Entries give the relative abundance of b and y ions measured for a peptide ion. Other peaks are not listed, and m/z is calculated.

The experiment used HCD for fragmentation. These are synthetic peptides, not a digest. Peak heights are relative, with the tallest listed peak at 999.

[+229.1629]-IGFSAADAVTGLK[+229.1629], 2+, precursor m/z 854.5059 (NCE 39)
```text
343.254 <669> (b1+)
376.276 <919> (y1+)
400.276 <400> (b2+)
489.360 <220> (y2+)
546.381 <509> (y3+)
547.344 <390> (b3+)
634.376 <390> (b4+)
647.429 <729> (y4+)
705.413 <280> (b5+)
746.497 <230> (y5+)
776.450 <200> (b6+)
817.534 <679> (y6+)
891.477 <999> (b7+)
932.561 <220> (y7+)
962.514 <470> (b8+)
1003.599 <190> (y8+)
1061.583 <290> (b9+)
1074.636 <120> (y9+)
1161.668 <160> (y10+)
1219.652 <100> (b11+)
1308.736 <50> (y11+)
1332.736 <40> (b12+)
1365.758 <240> (y12+)
```

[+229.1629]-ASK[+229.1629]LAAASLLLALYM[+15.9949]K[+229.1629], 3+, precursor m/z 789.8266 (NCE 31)
```text
301.207 <20> (b1+)
343.691 <40> (y3++)
373.252 <10> (b3++)
376.276 <180> (y1+)
400.233 <30> (y4++)
429.794 <20> (b4++)
435.751 <30> (y5++)
465.313 <60> (b5++)
492.293 <30> (y6++)
500.831 <90> (b6++)
523.311 <160> (y2+)
536.350 <100> (b7++)
548.836 <10> (y7++)
579.866 <260> (b8++)
636.408 <529> (b9++)
686.374 <360> (y3+)
692.950 <999> (b10++)
749.492 <769> (b11++)
785.011 <909> (b12++)
799.459 <250> (y4+)
841.553 <340> (b13++)
870.496 <280> (y5+)
923.084 <120> (b14++)
983.580 <180> (y6+)
996.602 <40> (b15++)
1000.656 <10> (b6+)
1071.693 <20> (b7+)
1096.664 <70> (y7+)
1158.725 <20> (b8+)
1209.748 <20> (y8+)
1271.809 <20> (b9+)
1296.780 <20> (y9+)
1384.893 <40> (b10+)
1438.854 <10> (y11+)
1497.977 <30> (b11+)
```

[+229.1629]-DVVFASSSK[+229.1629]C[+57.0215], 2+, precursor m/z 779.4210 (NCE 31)
```text
179.048 <20> (y1+)
345.197 <949> (b1+)
444.266 <829> (b2+)
536.306 <140> (y2+)
543.334 <919> (b3+)
623.338 <160> (y3+)
690.402 <999> (b4+)
710.370 <220> (y4+)
761.440 <360> (b5+)
797.402 <519> (y5+)
848.472 <150> (b6+)
868.440 <480> (y6+)
935.504 <60> (b7+)
1015.508 <559> (y7+)
1022.536 <40> (b8+)
1114.576 <320> (y8+)
1213.645 <150> (y9+)
```

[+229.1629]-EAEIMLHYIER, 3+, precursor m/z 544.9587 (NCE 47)
```text
175.119 <340> (y1+)
304.162 <60> (y2+)
359.213 <190> (b1+)
417.246 <110> (y3+)
430.250 <270> (b2+)
559.292 <999> (b3+)
580.309 <260> (y4+)
672.377 <320> (b4+)
717.368 <90> (y5+)
803.417 <110> (b5+)
830.452 <30> (y6+)
916.501 <20> (b6+)
961.492 <10> (y7+)
```

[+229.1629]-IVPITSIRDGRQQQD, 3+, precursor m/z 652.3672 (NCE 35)
```text
134.045 <70> (y1+)
262.103 <80> (y2+)
343.254 <370> (b1+)
442.323 <999> (b2+)
518.221 <40> (y4+)
555.366 <120> (b8++)
558.281 <50> (y9++)
612.879 <410> (b9++)
641.390 <60> (b10++)
674.322 <40> (y5+)
719.441 <70> (b11++)
731.343 <380> (y6+)
753.507 <90> (b5+)
757.390 <420> (y13++)
783.470 <80> (b12++)
806.924 <350> (y14++)
840.539 <110> (b6+)
846.370 <200> (y7+)
```

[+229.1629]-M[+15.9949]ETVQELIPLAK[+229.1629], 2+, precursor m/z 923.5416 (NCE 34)
```text
376.276 <160> (y1+)
377.206 <40> (b1+)
447.313 <120> (y2+)
506.248 <40> (b2+)
560.397 <20> (y3+)
607.296 <50> (b3+)
657.450 <999> (y4+)
706.364 <70> (b4+)
834.423 <40> (b5+)
883.618 <100> (y6+)
963.465 <100> (b6+)
1076.550 <140> (b7+)
1140.719 <90> (y8+)
1189.634 <180> (b8+)
1239.787 <40> (y9+)
1340.835 <40> (y10+)
1469.878 <20> (y11+)
```

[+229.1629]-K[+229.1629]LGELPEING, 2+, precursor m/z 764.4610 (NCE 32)
```text
190.082 <60> (y2+)
303.166 <50> (y3+)
500.334 <380> (b5++)
529.262 <100> (y5+)
548.860 <120> (b6++)
587.428 <60> (b1+)
613.381 <999> (b7++)
642.346 <10> (y6+)
669.924 <210> (b8++)
700.512 <30> (b2+)
726.945 <110> (b9++)
757.534 <20> (b3+)
886.576 <170> (b4+)
999.660 <160> (b5+)
1225.756 <60> (b7+)
1338.840 <10> (b8+)
```